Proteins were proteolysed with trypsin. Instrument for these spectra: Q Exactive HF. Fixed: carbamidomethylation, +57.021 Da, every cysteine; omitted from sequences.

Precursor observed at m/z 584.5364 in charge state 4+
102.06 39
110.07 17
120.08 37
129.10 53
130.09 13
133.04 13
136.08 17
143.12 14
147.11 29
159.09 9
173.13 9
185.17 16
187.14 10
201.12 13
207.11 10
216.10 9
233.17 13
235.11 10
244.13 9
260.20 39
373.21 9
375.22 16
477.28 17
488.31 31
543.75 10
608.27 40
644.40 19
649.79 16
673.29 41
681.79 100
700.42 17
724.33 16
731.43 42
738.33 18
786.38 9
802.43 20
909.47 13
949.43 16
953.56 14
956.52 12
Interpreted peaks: 147.11 is y1, 260.20 is y2, 375.22 is y3, 488.31 is y4, 644.40 is y6, 731.43 is y7, 673.29 is b6, 786.38 is b7, 949.43 is b8, 543.75 is b9(2+), 608.27 is b10(2+), 681.79 is b11(2+), 738.33 is b12(2+), 129.10 is y1-18, 130.09 is y1-17, 244.13 is int. SGV, 102.06 is immonium E, 110.07 is immonium H, 136.08 is immonium Y
Candidates, best first: {"TREGNDLYHEM[Oxidation]IESGVIDLK": 0.99}
Molecular formula: C99H159N27O36S
Calculated monoisotopic mass: 2334.1162 Da
Precursor error: +0.1 ppm
Explained intensity: 65%
Cleavages seen: 13 of 19
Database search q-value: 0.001
Residues whose order the peaks leave open: T1-D6, G15-V16